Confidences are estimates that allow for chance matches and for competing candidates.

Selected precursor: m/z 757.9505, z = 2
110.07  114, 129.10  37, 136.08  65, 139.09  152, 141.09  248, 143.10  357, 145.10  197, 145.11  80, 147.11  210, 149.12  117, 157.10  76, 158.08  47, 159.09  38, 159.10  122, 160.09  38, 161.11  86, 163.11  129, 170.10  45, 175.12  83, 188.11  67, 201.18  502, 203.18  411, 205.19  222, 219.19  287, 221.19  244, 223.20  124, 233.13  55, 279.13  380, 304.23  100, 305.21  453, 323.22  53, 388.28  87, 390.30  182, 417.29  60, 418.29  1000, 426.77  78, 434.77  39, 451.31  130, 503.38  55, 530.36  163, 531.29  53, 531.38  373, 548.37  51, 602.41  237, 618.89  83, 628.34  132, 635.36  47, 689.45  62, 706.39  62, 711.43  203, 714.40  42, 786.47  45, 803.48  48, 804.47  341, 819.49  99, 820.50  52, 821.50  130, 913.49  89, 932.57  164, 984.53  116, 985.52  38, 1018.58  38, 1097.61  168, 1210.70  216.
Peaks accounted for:
| m/z | ion |
|---|---|
| 279.13 | y2 |
| 711.43 | y3 |
| 913.49 | y5 |
| 984.53 | y6 |
| 1097.61 | y7 |
| 418.29 | b1 |
| 531.38 | b2 |
| 602.41 | b3 |
| 689.45 | b4 |
| 804.47 | b5 |
| 618.89 | b6^2+ |
| 786.47 | b5-H2O |
| 390.30 | a1 |
| 503.38 | a2 |
| 635.36 | SDK(itraq8) internal |
| 136.08 | Imm-Y |
Assignment: (itraq8)-ILASDK(itraq8)PY
Certainty: secure
Could also be: none
Molecular formula: C56[13C]14H115N15[15N]2O19
Calculated mass: 1513.8966 Da
Backbone bonds with an ion: 6 of 7
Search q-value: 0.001
From protein: F-actin cross-linking protein (ACTN2, F1RHL9)
Residues: 837-844
Organism: Sus scrofa
Observed mass: 1513.886 Da

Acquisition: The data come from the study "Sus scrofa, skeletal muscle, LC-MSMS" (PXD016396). The origin of the sample is Sus scrofa domesticus. The sample: run type: fraction series; strain: Duroc x Landrace x Large White crossbred; material: longissimus dorsi skeletal muscle; multiplexed diets: control (1.31% lysine), lysine deficiency (0.83% lysine), lysine rescue, pooled reference; fraction: 14. Digestion was done with trypsin. Instrument: Orbitrap Fusion; fragmentation: HCD.